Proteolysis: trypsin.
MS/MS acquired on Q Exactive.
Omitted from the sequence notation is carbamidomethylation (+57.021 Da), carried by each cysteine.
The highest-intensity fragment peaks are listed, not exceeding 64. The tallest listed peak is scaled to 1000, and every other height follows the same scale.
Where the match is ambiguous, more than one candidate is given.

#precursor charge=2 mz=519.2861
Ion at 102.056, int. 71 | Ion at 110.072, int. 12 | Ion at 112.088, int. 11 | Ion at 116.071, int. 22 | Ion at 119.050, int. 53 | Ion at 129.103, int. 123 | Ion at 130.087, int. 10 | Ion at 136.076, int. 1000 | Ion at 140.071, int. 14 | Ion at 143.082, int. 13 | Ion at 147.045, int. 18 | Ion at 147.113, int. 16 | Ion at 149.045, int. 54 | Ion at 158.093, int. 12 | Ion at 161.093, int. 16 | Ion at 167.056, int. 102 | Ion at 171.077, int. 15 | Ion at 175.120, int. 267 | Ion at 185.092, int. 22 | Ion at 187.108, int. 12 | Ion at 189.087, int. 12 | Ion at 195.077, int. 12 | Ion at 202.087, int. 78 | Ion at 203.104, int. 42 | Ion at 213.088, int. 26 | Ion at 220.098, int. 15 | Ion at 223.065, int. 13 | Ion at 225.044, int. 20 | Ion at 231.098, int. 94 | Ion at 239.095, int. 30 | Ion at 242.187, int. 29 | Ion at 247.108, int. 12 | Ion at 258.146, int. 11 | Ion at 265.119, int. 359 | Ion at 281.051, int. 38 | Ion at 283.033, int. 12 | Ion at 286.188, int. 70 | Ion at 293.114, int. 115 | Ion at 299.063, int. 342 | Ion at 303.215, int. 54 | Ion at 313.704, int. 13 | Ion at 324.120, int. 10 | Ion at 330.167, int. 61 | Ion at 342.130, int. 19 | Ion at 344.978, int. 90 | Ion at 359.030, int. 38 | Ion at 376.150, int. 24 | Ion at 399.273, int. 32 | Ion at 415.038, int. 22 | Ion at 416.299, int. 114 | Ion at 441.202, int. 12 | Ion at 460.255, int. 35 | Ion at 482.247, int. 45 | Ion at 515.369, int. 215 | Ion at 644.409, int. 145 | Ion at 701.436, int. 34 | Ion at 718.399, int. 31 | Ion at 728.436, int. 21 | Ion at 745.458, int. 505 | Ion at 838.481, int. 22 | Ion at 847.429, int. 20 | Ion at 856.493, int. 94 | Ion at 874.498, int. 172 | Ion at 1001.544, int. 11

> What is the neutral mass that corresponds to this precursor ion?
1036.558 Da, i.e. (m/z − 1.00728) × 2.

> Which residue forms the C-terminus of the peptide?
Arginine, R.

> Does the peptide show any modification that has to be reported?
No, there is none to report.

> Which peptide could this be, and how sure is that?
YETEVIKR
Match confidence: confident, 99%

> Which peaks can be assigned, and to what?
E immonium: 102.06
R-17 immonium: 112.09
Y immonium: 136.08
y1-17: 158.09
y1: 175.12
int(ET-28): 203.10
int(ET-18): 213.09
int(ET): 231.10
int(IK): 242.19
a2: 265.12
y2-17: 286.19
b2: 293.11
y2: 303.22
y5-18(2+): 313.70
int(TEV): 330.17
b3-18: 376.15
y3-17: 399.27
y3: 416.30
y4: 515.37
y5: 644.41
y6-17: 728.44
y6: 745.46
y7-18: 856.49
y7: 874.50

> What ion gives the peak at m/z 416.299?
The peak at m/z 416.299 is the ion y3, which here means the last 3 residues (IKR), charge 1+.

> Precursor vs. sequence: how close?
The theoretical m/z is 519.2849, which gives an error of +2.3 ppm.

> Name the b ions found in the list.
b2.